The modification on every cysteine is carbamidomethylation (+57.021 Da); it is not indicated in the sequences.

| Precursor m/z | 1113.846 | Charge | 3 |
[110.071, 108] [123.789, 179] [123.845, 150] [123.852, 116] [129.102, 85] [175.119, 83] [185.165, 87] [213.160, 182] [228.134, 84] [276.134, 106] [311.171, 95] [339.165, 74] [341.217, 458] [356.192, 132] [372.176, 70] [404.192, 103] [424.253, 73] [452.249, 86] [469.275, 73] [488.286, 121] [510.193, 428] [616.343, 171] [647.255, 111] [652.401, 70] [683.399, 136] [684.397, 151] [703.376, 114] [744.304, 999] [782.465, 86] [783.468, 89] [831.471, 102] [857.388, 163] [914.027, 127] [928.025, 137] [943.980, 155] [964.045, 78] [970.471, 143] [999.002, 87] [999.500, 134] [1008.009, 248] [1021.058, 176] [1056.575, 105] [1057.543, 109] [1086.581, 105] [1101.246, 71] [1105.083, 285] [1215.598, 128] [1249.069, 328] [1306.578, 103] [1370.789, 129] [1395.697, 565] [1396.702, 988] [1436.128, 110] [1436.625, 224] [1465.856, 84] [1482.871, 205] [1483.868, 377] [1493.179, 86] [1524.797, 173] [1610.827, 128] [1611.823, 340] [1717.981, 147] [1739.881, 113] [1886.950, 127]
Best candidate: LGNALMQDPSMSAMLESFSNPSNKDQLEER
Estimated probability: 60%
Fragment assignments: y1 175.119, b4-NH3 339.165, b4 356.192, b5-NH3 452.249, b5 469.275, y10 1215.598, y22^2+ 1249.069, y23^2+ 1306.578, y25^2+ 1436.128, y25^2+ isotope 1436.625

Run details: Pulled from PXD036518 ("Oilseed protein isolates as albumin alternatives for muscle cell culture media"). Peptides were produced with trypsin as the protease. How were the spectra acquired? On Orbitrap Exploris 480, using HCD.